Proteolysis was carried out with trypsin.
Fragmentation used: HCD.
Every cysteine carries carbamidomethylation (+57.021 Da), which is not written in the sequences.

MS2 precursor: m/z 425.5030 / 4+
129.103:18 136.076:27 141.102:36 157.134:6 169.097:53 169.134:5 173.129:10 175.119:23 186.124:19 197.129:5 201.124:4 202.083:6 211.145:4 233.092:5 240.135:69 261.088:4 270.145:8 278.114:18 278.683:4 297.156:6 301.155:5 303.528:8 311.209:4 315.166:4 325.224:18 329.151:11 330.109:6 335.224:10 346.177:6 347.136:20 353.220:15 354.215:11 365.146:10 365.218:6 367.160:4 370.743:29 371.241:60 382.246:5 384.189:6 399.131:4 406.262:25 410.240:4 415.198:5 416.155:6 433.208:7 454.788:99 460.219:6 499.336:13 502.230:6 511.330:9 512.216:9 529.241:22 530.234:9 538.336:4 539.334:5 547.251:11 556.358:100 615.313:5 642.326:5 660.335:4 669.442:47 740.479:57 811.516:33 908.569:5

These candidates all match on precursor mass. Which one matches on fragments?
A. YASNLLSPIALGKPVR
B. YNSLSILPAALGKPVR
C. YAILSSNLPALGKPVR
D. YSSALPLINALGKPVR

YNSLSILPAALGKPVR, listed as B.

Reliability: very high, 99%
Interpreted peaks: [(175.119, "y1"), (371.241, "y3"), (186.124, "y3^2+"), (499.336, "y4"), (556.358, "y5"), (278.683, "y5^2+"), (669.442, "y6"), (335.224, "y6^2+"), (740.479, "y7"), (370.743, "y7^2+"), (811.516, "y8"), (406.262, "y8^2+"), (908.569, "y9"), (454.788, "y9^2+"), (303.528, "y9^3+"), (511.330, "y10^2+"), (278.114, "b2"), (365.146, "b3"), (354.215, "y3-NH3"), (539.334, "y5-NH3"), (261.088, "b2-NH3"), (347.136, "b3-H2O"), (460.219, "b4-H2O"), (547.251, "b5-H2O"), (660.335, "b6-H2O"), (141.102, "int PA-CO"), (169.097, "int PA"), (169.134, "int PV-CO"), (173.129, "int SL-CO"), (197.129, "int PV"), (201.124, "int SL"), (202.083, "int NS"), (211.145, "int LP"), (240.135, "int PAA"), (297.156, "int NSL-H2O"), (315.166, "int NSL"), (325.224, "int KPV"), (353.220, "int LPAA"), (382.246, "int GKPV"), (410.240, "int PAALG"), (538.336, "int PAALGK"), (136.076, "Imm-Y")]